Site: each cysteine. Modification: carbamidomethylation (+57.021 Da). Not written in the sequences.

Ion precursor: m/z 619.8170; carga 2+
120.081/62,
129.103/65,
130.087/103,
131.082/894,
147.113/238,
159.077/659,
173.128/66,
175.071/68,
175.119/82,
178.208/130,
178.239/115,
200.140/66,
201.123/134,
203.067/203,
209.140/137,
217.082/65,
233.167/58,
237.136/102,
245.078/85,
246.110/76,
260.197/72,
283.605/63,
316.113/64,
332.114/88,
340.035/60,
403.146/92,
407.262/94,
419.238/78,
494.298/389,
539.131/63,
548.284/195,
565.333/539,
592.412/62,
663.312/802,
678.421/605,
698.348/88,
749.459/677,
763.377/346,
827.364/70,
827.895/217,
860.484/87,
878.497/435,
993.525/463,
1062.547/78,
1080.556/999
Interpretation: SASDEALASFIK 0.99
Modifications: none
Formula: C54H87N13O20
Monoisotopic mass: 1237.6190 Da
Precursor error: +0.3 ppm
Bond coverage: 10 of 11
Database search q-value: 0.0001
Protein: Inhibitor of Bruton tyrosine kinase (LOC113505014, A0A7E5WT48)
Protein positions: 31-42
Taxon: Trichoplusia ni
Observed mass: 1237.619 Da
Peak labels:
1080.56: y10
131.08: a2
749.46: y7
159.08: b2
678.42: y6
565.33: y5
993.53: y9
878.50: y8
494.30: y4
147.11: y1
203.07: internal-SD
130.09: y1-NH3
407.26: y3
403.15: internal-ASDE
860.48: y8-H2O
245.08: internal-DE
1062.55: y10-H2O
246.11: b3
260.20: y2
175.07: internal-SD-CO
217.08: internal-DE-CO
129.10: y1-H2O
316.11: internal-DEA
120.08: F immonium

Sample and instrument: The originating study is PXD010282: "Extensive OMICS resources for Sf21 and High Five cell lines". The study covers Spodoptera frugiperda and Trichoplusia ni. Recorded for this sample: strain: High Five; material: cells; extract: tryptic peptides, high pH reversed-phase prefractionated; method: MaxQuant Andromeda peak list, HCD FTMS. Proteins were proteolysed with trypsin. The peak lists were processed by MaxQuant, which moves fragments of known charge to their 1+ m/z.